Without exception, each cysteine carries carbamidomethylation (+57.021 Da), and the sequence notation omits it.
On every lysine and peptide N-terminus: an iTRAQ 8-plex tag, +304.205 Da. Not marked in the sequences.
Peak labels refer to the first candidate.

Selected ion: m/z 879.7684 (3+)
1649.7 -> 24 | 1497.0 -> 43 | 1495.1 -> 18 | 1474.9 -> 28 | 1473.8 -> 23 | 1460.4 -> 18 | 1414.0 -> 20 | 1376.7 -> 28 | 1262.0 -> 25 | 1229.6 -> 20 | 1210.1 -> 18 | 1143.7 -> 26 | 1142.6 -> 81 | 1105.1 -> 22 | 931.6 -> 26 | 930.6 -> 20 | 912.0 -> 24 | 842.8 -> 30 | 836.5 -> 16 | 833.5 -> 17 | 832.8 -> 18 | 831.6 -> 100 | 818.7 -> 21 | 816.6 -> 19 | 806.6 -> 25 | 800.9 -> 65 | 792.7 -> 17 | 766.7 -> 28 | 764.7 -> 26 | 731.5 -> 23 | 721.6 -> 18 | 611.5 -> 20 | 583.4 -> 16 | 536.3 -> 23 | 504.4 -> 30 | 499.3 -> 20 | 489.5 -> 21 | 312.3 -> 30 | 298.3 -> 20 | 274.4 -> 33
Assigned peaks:
ion	m/z
y5+	611.5
y7+ +GY	831.6
y8+ +V	930.6
y10+ +PD	1142.6
y11+ +S	1229.6
y12+ +F	1376.7
y15+ +GTD	1649.7
b2+ +AL	489.5
b4+ +IE	731.5
b5+ +S	818.7
b10+	1262.0
y15-H2O++	816.6
y10+ isotope	1143.7
Sequence: ALIESGLGTDFSPDVGYN(deam)GYTR [80%]; something unlisted [20%]

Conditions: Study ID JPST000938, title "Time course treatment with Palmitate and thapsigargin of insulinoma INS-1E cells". Biological source: Rattus rattus. Sample details: material: INS-1E insulinoma cells; strain: INS-1E. Enzyme used for proteolysis: trypsin. For these measurements the instrument was LTQ Orbitrap Velos and fragmentation was done by CID. The fragment scans are low resolution (about ±0.5 m/z).